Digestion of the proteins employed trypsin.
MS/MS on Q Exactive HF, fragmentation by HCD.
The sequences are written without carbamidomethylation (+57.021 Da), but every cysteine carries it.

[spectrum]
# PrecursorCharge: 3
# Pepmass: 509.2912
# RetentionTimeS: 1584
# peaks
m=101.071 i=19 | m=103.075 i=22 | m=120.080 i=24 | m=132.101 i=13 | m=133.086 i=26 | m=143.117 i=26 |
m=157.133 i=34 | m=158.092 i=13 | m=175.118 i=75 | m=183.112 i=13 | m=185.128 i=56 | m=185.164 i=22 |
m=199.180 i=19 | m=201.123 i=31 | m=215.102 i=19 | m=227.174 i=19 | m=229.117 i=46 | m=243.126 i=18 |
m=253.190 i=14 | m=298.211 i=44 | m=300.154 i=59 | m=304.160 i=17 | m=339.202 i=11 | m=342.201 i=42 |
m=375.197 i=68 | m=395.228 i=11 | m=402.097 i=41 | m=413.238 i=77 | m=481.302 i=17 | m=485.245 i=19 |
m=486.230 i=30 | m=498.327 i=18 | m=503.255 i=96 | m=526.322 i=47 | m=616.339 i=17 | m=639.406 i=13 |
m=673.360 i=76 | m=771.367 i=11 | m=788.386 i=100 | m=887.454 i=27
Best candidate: LDLALLVDGLQAER
Confidence: 99%
PTMs: none; Chemical formula: C67H116N18O22; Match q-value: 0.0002; Neutral mass: 1524.852 Da
Fragment ions:
- 101.07: imm(Q)
- 157.13: internal LA-CO
- 158.09: y1-NH3
- 175.12: y1
- 185.13: internal LA
- 199.18: internal LL-CO
- 201.12: a2
- 215.10: internal VD
- 227.17: internal LL
- 229.12: b2
- 243.13: y4-H2O++
- 298.21: internal LAL
- 300.15: internal DLA
- 304.16: y2
- 342.20: b3
- 375.20: y3
- 395.23: b4-H2O
- 413.24: b4
- 485.25: y4-H2O
- 486.23: y4-NH3
- 498.33: a5
- 503.26: y4
- 526.32: b5
- 616.34: y5
- 639.41: b6
- 673.36: y6
- 771.37: y7-NH3
- 788.39: y7
- 887.45: y8